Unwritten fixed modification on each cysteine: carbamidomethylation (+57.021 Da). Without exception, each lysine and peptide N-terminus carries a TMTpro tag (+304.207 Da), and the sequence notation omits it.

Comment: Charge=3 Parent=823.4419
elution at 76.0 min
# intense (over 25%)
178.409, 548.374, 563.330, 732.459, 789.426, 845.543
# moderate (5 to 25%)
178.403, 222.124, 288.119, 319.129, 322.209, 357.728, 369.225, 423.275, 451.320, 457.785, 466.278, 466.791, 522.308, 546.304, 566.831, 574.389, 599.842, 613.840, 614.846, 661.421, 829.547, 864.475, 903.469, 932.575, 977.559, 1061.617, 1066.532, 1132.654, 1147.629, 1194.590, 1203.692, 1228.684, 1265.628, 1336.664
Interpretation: GVISAISEAAAQYNPEPPPPR (99%)
Precursor error: +0.3 ppm
Bond coverage: 15 of 20
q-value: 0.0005
Protein's organism: Homo sapiens
Precursor neutral mass: 2467.304 Da
Order not shown by the fragments: G1-I3, P15-E16, P19-R21
Matched peaks:
288.119: internal SEA
369.225: y3
466.278: y4
546.304: y5-NH3
563.330: y5
574.389: b3
661.421: b4
732.459: b5
789.426: y7
845.543: b6
903.469: y8
932.575: b7
1061.617: b8
1066.532: y9
1132.654: b9
1194.590: y10
1203.692: b10
1265.628: y11
1336.664: y12

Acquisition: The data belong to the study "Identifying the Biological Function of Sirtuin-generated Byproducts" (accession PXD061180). Source species: Homo sapiens. Protein cleavage by trypsin. For these measurements the instrument was Orbitrap Fusion Lumos and fragmentation was done by HCD.